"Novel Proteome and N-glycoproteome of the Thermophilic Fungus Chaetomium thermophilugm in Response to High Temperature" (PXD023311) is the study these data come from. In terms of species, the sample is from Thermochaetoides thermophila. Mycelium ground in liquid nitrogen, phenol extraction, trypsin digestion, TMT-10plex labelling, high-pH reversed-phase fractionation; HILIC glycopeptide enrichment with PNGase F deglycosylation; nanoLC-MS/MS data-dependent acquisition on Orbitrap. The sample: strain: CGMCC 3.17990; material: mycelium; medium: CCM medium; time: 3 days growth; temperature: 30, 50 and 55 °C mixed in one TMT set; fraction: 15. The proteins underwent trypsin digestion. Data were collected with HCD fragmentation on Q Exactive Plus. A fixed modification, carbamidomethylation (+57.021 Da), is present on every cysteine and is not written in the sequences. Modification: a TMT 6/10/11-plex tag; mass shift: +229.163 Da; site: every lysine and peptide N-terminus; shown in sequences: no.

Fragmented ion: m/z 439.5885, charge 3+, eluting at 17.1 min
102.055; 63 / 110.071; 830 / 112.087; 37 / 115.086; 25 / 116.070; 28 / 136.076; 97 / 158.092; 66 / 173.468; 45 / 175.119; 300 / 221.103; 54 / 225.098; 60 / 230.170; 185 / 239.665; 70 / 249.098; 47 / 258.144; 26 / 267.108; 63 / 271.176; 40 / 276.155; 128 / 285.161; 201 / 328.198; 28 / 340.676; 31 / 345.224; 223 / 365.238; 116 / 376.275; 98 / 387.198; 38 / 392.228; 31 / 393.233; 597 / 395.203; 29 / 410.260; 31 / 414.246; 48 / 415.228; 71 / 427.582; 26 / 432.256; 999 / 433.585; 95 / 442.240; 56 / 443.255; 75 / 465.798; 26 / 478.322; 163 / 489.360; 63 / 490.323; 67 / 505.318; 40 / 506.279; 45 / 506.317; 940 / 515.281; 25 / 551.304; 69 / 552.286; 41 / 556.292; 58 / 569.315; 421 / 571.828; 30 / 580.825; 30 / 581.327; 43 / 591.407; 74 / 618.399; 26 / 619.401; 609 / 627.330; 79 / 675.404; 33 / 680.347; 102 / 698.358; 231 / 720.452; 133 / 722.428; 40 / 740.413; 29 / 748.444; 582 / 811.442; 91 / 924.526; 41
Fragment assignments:
y1 +R	175.119
y3 +GI	345.224
y4 +S	432.256
y5 +H	569.315
y5(2+)	285.161
y6 +E	698.358
y7 +L	811.442
y8 +I	924.526
b1 +Y	393.233
b2 +I	506.317
b3 +L	619.401
b4 +E	748.444
b5(2+) +H	443.255
b7(2+) +SG	515.281
b8(2+) +I	571.828
y1-17	158.092
y2-17	271.176
y3-17	328.198
y4-18	414.246
y4-17	415.228
y5-18	551.304
y5-17	552.286
y5-18(2+)	276.155
y6-18	680.347
y6-18(2+)	340.676
b7-18(2+)	506.279
a1	365.238
a2	478.322
a3	591.407
a4	720.452
p-18(3+)	433.585
int HS	225.098
int EH-18	249.098
int SGI	258.144
int EH	267.108
int HSGI	395.203
immonium E	102.055
immonium H	110.071
immonium R-17	112.087
immonium Y	136.076
intact tag	230.170
Match: YILEHSGIR
Posterior probability: 99%
Molecular formula: C57[13C]4H98N15[15N]O16; Intensity explained: 89%; Bond coverage: 8 of 8; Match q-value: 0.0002; Protein: Fatty acid synthase subunit alpha (CTHT_0037740, G0S866); Neutral mass: 1315.744 Da; Order taken from the database: none